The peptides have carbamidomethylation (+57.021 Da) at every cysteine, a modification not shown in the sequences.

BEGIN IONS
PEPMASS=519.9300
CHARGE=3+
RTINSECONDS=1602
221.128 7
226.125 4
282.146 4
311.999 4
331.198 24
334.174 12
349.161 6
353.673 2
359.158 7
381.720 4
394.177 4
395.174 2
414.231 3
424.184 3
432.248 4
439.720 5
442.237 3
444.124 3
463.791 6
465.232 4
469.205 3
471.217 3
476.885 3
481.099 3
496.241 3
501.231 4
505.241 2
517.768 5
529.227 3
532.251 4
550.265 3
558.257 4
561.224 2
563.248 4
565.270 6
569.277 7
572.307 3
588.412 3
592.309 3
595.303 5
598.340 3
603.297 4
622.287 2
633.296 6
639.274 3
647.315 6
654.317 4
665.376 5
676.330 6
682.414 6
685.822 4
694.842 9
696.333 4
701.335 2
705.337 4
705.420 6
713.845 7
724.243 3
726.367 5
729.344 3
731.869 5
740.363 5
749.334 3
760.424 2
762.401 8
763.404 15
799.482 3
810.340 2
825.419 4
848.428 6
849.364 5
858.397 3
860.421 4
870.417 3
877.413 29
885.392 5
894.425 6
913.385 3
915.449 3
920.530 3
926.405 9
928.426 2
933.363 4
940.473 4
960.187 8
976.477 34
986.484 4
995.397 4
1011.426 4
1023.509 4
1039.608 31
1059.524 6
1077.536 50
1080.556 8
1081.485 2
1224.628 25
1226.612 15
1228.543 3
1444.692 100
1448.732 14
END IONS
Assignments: y3 at 331.198, b3 at 334.174, DKD internal at 359.158, y4-18 at 414.231, y4 at 432.248, GYFT internal at 469.205, b12-17^2 at 654.317, y12-17^2 at 685.822, y13-18^2 at 713.845, y7 at 762.401, y8 at 877.413, y9 at 976.477, y10-18 at 1059.524, y10 at 1077.536, y11 at 1224.628, y13 at 1444.692
Top hit: LGYFTVDKDSTPSK (high)
Modified residues: none
Formula: C70H108N16O24
Monoisotopic mass: 1556.7722 Da
Mass error: -2.6 ppm
Intensity explained: 44%
Bonds covered: 8 of 13
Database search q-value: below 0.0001
From protein: Glutamine--tRNA ligase (Fjoh_1012, A5FL79)
Protein positions: 528-541
Protein's organism: Flavobacterium johnsoniae
Order taken from the database: G2-Y3, K8-S10, P12-K14

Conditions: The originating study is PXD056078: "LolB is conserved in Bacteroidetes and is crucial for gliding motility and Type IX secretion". The specimen is from Flavobacterium johnsoniae. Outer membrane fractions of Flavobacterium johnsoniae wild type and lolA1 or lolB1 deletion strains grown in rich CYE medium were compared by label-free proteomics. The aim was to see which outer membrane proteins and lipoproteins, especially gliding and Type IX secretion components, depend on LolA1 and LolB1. Peptides were generated by digestion with trypsin. Acquired on timsTOF Pro.